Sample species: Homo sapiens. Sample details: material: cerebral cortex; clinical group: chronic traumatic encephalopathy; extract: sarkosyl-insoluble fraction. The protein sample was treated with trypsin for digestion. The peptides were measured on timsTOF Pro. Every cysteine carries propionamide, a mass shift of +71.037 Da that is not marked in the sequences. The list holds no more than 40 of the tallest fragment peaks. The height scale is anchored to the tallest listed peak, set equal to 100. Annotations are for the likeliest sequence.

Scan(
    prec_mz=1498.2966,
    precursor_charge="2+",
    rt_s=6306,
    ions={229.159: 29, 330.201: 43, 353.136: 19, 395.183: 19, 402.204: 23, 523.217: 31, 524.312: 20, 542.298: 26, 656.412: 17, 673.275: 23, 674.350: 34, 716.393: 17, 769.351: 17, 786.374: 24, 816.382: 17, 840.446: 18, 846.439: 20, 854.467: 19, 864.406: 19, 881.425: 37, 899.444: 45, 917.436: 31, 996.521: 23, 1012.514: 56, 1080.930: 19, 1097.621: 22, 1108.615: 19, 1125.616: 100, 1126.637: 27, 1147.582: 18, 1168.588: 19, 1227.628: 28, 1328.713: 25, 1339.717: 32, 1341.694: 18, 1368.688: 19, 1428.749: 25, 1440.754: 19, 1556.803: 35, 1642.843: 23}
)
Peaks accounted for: {"y2+ +PL": 229.159, "y3+ +T": 330.201, "y7+": 674.350, "y9+ +TA": 846.439, "b6+": 673.275, "b7+ +L": 786.374, "b8+ +L": 899.444, "b9+ +L": 1012.514, "b10+ +L": 1125.616, "b12+ +DV": 1339.717, "b13+ +T": 1440.754, "y5-H2O+": 542.298, "b8-H2O+": 881.425, "a10+": 1097.621}
Proposed peptide: SENVQDLLLLDVTPLSLGIETAGGVMTPL (fairly high)
Mass error: -1.6 ppm | Share of listed intensity explained: 47% | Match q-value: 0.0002 | Source protein: Heat shock-related 70 kDa protein 2 (HSPA2, P54652) | Position in protein: 388-416 | Organism: Homo sapiens | Precursor neutral mass: 2994.579 Da | Residues whose order the peaks leave open: S1-D6, D11-V12, P14-E20, T21-A22, G23-M26, P28-L29